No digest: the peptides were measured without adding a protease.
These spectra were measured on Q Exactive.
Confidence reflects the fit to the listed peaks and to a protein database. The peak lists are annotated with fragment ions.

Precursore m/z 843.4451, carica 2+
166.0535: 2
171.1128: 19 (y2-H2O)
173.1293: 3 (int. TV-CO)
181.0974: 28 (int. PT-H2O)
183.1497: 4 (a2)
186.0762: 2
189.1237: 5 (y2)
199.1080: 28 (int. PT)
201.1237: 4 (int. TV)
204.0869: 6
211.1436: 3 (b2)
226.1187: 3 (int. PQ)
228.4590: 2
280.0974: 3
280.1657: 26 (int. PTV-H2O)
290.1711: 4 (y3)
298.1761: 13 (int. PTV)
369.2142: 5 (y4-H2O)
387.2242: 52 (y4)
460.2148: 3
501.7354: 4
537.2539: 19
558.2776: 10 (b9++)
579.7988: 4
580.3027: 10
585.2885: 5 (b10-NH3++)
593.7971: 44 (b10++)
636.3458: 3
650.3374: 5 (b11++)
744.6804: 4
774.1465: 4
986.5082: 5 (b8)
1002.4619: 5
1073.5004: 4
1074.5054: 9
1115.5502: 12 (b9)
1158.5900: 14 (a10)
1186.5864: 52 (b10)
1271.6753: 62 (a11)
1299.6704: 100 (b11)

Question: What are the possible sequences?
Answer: IPQAERYQEALPTVA
Certainty: 99%

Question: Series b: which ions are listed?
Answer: b2, b8, b9, b10 and b11.

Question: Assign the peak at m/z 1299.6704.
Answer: That's b11 at m/z 1299.6704, in other words the first 11 residues (IPQAERYQEAL), charge 1+.